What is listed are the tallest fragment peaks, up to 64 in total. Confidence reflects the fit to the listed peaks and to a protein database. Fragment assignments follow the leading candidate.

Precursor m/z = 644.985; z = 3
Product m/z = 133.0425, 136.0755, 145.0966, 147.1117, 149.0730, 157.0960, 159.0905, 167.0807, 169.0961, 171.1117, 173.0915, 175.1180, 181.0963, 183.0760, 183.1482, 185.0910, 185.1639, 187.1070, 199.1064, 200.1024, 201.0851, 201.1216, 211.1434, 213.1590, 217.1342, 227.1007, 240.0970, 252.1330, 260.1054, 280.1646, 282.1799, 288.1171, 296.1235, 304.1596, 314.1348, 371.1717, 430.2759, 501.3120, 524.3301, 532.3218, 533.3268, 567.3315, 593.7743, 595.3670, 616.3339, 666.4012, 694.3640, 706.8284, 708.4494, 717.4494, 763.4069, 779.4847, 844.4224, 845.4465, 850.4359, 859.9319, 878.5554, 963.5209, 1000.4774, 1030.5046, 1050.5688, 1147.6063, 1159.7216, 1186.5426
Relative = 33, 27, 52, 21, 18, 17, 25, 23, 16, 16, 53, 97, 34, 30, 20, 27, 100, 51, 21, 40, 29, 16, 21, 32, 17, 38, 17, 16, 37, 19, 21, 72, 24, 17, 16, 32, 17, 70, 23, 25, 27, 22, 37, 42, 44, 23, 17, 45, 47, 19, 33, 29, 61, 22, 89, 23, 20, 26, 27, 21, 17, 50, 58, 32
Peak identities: 175.1180 (y1 +R) | 430.2759 (y4 +ALA) | 501.3120 (y5 +A) | 616.3339 (y6 +D) | 763.4069 (y7 +F) | 850.4359 (y8 +S) | 963.5209 (y9 +L) | 1147.6063 (y11 +PS) | 200.1024 (b2 +AQ) | 183.0760 (b2-17) | 296.1235 (internal SEP-18) | 314.1348 (internal SEP) | 371.1717 (internal PLC[Carbamidomethyl]) | 133.0425 (Imm-C(cam))
Peptide call: AQSEPLC[Carbamidomethyl]PSLSFDAALAR [99%]
Mods: carbamidomethylation on C7
Elemental formula: C83H133N23O28S
Monoisotopic mass: 1931.9411 Da
Bond coverage: 9 of 17
From protein: Glutathionylspermidine synthase pre-ATP-grasp-like domain-containing protein (NITMOv2_4077, A0A0K2GHR0)
Residues whose order the peaks leave open: A1-Q2, S3-C7, P8-S9, A15-A17
Probably co-isolated: TADVDPTAPALVIVGHVVR (3+, m/z 644.03): 173.0915 (b2) | 288.1171 (b3) | 567.3315 (y5) | 666.4012 (y6) | 779.4847 (y7) | 878.5554 (y8) | 1159.7216 (y11)

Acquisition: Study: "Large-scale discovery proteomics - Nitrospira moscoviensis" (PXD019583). The analysed material came from Nitrospira moscoviensis. Experimental condition: run type: fraction series; strain: M-1; genome: NZ_CP011801.1; material: cells; medium: NOB mineral salts medium with nitrite; setting: membrane bioreactor, steady state; extract: soluble protein fraction, high pH reversed-phase fractionated; fraction: high pH fraction 6. The digesting enzyme was trypsin. Run on Q Exactive.